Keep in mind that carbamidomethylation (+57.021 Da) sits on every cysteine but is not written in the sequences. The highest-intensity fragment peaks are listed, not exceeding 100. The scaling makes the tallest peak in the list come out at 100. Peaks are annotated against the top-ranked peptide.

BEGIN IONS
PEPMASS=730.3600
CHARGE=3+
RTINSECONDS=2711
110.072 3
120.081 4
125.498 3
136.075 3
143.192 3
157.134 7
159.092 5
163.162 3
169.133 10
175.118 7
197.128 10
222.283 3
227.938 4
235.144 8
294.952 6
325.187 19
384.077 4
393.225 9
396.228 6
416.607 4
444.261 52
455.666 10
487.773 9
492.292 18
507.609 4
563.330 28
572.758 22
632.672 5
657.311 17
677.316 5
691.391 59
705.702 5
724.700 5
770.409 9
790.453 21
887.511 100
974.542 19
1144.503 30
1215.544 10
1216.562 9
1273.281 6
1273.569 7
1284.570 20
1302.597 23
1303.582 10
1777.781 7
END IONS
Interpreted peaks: 110.072 imm H, 120.081 imm F, 136.075 imm Y, 159.092 imm W, 169.133 internal-PV-CO, 175.118 y1, 197.128 internal-PV, 235.144 a2, 325.187 internal-PVQ, 393.225 y3, 444.261 y8²⁺, 487.773 y9²⁺, 492.292 y4, 563.330 y5, 572.758 b10²⁺, 657.311 b5, 691.391 y6, 724.700 precursor-NH3³⁺, 770.409 b6, 790.453 y7, 887.511 y8, 974.542 y9, 1144.503 b10, 1215.544 b11, 1284.570 b12-H2O, 1302.597 b12
Proposed peptide: VYWHALDSGDASPVQAVFAR (confidence 99%)
PTMs: none; Calculated monoisotopic mass: 2188.0702 Da; Share of listed intensity explained: 83%; Bonds covered: 11 of 19; Organism: Homo sapiens; Measured neutral mass: 2188.058 Da

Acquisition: The sample analysed here came from Homo sapiens. Spectra were acquired by HCD fragmentation.